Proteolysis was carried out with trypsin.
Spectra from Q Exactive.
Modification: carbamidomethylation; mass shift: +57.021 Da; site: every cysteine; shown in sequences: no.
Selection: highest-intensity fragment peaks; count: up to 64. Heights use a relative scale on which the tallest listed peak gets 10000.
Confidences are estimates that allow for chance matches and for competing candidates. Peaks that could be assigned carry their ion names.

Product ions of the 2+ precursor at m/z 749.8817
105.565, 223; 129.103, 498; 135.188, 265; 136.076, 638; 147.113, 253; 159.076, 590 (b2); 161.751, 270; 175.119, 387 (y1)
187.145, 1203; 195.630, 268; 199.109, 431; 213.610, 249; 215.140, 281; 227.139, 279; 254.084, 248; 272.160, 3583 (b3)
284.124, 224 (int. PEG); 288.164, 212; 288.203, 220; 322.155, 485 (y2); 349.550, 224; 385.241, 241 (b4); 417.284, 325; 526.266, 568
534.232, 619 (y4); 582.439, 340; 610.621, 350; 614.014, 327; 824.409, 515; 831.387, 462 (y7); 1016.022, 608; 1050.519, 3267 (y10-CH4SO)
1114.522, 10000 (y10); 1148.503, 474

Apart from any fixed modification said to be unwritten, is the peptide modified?
Yes, the peptide bears oxidation on M13.

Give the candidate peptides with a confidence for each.
TGLLPEGPLSPDM(ox)R (near certain, 99%)

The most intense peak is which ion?
Identity of m/z 1114.522: y10 - the last 10 residues (PEGPLSPDMR), charge 1+.

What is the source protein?
PFTAIRE-interacting factor 1B (Pif1B, Q8WTI7), residues 762 to 775.

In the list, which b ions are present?
b2, b3 and b4.